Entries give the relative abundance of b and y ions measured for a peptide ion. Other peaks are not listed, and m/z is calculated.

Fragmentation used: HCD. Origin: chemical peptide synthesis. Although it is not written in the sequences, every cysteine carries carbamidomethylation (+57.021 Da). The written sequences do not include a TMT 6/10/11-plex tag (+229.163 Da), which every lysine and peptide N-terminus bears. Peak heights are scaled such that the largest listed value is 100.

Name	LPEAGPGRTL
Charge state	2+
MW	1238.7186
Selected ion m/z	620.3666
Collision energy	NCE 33
897.479|51 "y9", 851.482|2 "b7", 800.426|1 "y8", 697.408|9 "b5", 671.383|20 "y7", 640.387|7 "b4", 600.346|5 "y6", 569.350|18 "b3", 554.819|6 "b9(2+)", 543.325|2 "y5",
504.295|18 "b8(2+)", 449.243|5 "y9(2+)", 440.307|1 "b2", 343.254|100 "b1", 233.150|5 "y2"
//

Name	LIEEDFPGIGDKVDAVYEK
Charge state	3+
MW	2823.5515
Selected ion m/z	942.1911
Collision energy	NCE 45
1415.726|2 "b11", 1300.699|1 "b10", 1160.627|1 "b17(2+)", 1130.593|5 "b8", 1073.572|2 "b7", 1052.583|3 "y7", 976.519|10 "b6", 953.514|8 "y6", 838.487|15 "y5", 829.450|74 "b5",
767.450|7 "y4", 714.424|15 "b4", 705.424|2 "y8(2+)", 668.382|22 "y3", 585.381|29 "b3", 505.318|18 "y2", 456.338|35 "b2", 376.276|36 "y1", 343.254|100 "b1"
//

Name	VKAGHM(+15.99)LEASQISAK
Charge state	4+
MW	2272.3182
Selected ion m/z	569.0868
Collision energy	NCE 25
933.557|2 "y7", 870.498|6 "b12(2+)", 862.520|3 "y6", 813.956|49 "b11(2+)", 775.488|4 "y5", 749.926|13 "b10(2+)", 706.410|14 "b9(2+)", 670.892|8 "b8(2+)", 647.429|29 "y4", 633.357|2 "b14(3+)",
609.678|11 "b13(3+)", 606.370|4 "b7(2+)", 580.667|22 "b12(3+)", 549.828|3 "b6(2+)", 542.973|53 "b11(3+)", 534.345|100 "y3", 500.287|13 "b10(3+)", 476.311|3 "b5(2+)", 471.276|23 "b9(3+)", 447.597|17 "b8(3+)",
447.313|30 "y2", 404.583|4 "b7(3+)", 388.247|1 "y5(2+)", 376.276|20 "y1", 366.888|4 "b6(3+)", 324.218|5 "y4(2+)", 267.676|5 "y3(2+)"
//